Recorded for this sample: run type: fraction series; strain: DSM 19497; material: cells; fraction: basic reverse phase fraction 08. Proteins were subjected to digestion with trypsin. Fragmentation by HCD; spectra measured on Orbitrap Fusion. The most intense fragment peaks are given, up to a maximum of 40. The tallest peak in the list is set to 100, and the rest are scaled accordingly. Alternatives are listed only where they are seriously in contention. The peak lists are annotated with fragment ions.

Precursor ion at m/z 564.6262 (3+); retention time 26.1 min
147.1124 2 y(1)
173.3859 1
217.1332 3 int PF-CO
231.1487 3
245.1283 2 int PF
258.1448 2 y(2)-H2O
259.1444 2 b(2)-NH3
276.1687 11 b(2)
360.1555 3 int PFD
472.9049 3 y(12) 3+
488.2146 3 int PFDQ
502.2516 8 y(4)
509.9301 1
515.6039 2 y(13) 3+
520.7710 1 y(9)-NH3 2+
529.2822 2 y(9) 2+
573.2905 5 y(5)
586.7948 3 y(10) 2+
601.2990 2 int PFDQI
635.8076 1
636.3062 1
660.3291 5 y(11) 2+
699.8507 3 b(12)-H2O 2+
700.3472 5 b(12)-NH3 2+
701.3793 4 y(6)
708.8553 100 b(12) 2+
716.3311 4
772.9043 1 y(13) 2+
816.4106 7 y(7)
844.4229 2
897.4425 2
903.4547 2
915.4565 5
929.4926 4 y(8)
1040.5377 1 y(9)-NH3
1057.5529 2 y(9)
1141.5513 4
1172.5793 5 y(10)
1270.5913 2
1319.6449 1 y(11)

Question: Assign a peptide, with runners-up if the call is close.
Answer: FKPFDQIDKAPEEK
Reliability: 99%
Alternative assignments: -